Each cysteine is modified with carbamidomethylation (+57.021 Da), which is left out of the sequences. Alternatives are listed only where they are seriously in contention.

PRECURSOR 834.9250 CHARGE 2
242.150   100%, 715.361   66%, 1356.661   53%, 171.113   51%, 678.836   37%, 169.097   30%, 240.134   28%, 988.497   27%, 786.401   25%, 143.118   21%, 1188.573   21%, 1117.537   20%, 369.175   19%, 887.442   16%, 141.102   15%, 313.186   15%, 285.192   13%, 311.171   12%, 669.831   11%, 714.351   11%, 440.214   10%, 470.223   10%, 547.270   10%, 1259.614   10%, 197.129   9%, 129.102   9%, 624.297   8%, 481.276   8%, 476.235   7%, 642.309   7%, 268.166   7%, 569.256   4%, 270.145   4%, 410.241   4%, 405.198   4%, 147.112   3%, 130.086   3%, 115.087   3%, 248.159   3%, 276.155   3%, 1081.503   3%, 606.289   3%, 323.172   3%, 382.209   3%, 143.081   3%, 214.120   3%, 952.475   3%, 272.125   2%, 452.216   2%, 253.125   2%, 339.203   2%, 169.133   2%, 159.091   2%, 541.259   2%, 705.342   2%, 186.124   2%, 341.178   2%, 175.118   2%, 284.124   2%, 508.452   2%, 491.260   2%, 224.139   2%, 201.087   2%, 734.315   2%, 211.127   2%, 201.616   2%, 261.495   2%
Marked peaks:
- int(AA-CO), 115.087
- y1-H2O, 129.102
- y1-NH3, 130.086
- int(AP-CO), 141.102
- int(AA), 143.081
- a2, 143.118
- y1, 147.112
- int(AP), 169.097
- b2, 171.113
- int(AE), 201.087
- int(AAA), 214.120
- b3-H2O, 224.139
- int(AAP), 240.134
- b3, 242.150
- int(TAP), 270.145
- int(AAE), 272.125
- y2, 276.155
- a4, 285.192
- int(AAPA), 311.171
- b4, 313.186
- int(VAAP), 339.203
- int(PAAE), 369.175
- y3, 405.198
- b5, 410.241
- int(PAAAE), 440.214
- int(PAAET), 470.223
- y4, 476.235
- b6, 481.276
- y5, 547.270
- int(PAAAEE), 569.256
- y14-H2O^2+, 669.831
- y14^2+, 678.836
- y15-H2O^2+, 705.342
- y15^2+, 714.351
- y7, 715.361
- y8, 786.401
- y9, 887.442
- y10, 988.497
- y11, 1117.537
- y12, 1188.573
- y13, 1259.614
- y14, 1356.661
Candidate peptides:
  AVAAPAAETTAPAAAEEK (0.99)
Modified residues: none
Formula: C71H117N19O27
Calculated mass: 1667.8366 Da
Error: -0.7 ppm
Backbone bonds with an ion: 15 of 17
Neutral mass: 1667.835 Da
Cleavage: one end was not made by the enzyme

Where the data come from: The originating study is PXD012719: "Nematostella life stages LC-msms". The material is from Nematostella vectensis. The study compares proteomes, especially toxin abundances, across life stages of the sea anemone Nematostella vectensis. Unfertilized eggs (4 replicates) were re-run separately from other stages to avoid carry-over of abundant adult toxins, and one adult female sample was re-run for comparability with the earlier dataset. Protease used: trypsin. Measured on Q Exactive (HCD).